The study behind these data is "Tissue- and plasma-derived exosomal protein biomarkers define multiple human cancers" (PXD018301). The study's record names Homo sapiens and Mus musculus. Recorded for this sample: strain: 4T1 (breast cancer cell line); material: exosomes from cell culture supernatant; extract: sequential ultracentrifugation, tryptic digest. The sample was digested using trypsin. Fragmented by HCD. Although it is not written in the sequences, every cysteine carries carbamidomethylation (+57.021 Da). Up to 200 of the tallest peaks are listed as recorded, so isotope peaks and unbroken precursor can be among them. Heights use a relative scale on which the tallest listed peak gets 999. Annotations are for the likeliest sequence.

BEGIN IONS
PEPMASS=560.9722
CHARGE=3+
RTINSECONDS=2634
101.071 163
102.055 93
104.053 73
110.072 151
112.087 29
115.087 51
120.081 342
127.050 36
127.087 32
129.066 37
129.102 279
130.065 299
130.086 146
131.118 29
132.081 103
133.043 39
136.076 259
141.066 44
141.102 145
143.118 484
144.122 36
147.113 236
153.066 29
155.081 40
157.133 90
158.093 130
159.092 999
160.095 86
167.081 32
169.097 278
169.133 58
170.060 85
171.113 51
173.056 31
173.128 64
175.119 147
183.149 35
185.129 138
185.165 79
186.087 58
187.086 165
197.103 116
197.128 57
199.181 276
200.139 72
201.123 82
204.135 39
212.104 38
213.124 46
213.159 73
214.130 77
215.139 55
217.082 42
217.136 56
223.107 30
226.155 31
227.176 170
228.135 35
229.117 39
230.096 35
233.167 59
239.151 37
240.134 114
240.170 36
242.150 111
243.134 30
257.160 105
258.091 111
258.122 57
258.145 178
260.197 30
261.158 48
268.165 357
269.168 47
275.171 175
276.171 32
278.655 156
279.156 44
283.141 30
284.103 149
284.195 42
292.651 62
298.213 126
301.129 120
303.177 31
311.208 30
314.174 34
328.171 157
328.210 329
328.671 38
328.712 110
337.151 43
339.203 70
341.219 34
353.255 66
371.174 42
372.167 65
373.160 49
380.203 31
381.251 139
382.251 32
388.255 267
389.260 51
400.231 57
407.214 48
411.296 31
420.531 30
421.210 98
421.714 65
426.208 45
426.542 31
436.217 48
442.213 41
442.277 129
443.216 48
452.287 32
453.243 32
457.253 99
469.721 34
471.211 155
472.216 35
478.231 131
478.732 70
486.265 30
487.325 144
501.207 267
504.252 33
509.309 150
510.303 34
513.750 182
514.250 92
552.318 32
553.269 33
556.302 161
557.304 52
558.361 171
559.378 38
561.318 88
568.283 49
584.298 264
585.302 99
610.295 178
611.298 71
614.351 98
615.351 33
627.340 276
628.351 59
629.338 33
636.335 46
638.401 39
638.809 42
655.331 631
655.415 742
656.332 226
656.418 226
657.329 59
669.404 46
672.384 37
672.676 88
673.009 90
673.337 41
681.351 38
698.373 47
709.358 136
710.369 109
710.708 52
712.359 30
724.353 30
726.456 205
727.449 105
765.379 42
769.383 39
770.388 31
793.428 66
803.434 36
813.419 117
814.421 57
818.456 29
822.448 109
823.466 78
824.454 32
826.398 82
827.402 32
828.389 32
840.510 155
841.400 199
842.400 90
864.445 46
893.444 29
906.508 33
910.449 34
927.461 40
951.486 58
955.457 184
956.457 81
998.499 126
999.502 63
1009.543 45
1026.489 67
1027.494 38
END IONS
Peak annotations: 147.113 y1+ +K, 275.171 y2+ +Q, 388.255 y3+ +L, 487.325 y4+ +V, 558.361 y5+ +A, 655.415 y6+ +P, 328.210 y6++, 726.456 y7+ +A, 214.130 b2+ +GR, 471.211 b4+ +PC, 584.298 b5+ +L, 292.651 b5++, 655.331 b6+ +A, 328.171 b6++, 421.210 b7++ +W, 955.457 b8+ +N, 478.231 b8++, 1026.489 b9+ +A, 513.750 b9++, 129.102 y1-H2O+, 130.086 y1-NH3+, 257.160 y2-H2O+, 258.145 y2-NH3+, 823.466 y8-NH3+, 1009.543 y9-NH3+, 197.103 b2-NH3+, 469.721 b8-NH3++, 553.269 b10-H2O++, 638.809 b12-NH3++, 443.216 a4+, 556.302 a5+, 627.340 a6+, 927.461 a8+, 998.499 a9+, 141.102 internal AP-CO, 143.118 internal AV-CO, 157.133 internal LA-CO, 158.093 internal NA-CO, 169.097 internal AP, 171.113 internal AV, 185.129 internal LA, 185.165 internal VL-CO, 186.087 internal NA, 213.159 internal VL, 230.096 internal PC-CO, 240.134 internal APA, 242.150 internal LQ, 258.091 internal PC, 258.122 internal AW, 268.165 internal PAV, 283.141 internal NAP, 284.195 internal AVL, 301.129 internal WN, 339.203 internal APAV, 341.219 internal VLQ, 371.174 internal PCL, 372.167 internal AWN, 381.251 internal PAVL, 442.213 internal PCLA, 509.309 internal PAVLQ, 101.071 immonium Q, 112.087 immonium R-NH3, 133.043 immonium C(cam), 159.092 immonium W, 144.122 internal AV-CO isotope, 160.095 immonium W isotope, 269.168 internal PAV isotope, 328.671 b6++ isotope, 328.712 y6++ isotope, 382.251 internal PAVL isotope, 389.260 y3+ isotope, 421.714 b7++ isotope, 472.216 b4+ isotope, 478.732 b8++ isotope, 514.250 b9++ isotope, 557.304 a5+ isotope, 585.302 b5+ isotope, 656.332 b6+ isotope, 656.418 y6+ isotope, 956.457 b8+ isotope, 999.502 a9+ isotope, 1027.494 b9+ isotope
Match: GRPCLAWNAPAVLQK
Reliability: secure, 99%
Modifications: only the fixed ones
Elemental formula: C75H121N23O19S
Theoretical neutral mass: 1679.8930 Da
Error: +1.1 ppm
Bonds covered: 12 of 14
Protein's organism: Mus musculus
Observed mass: 1679.895 Da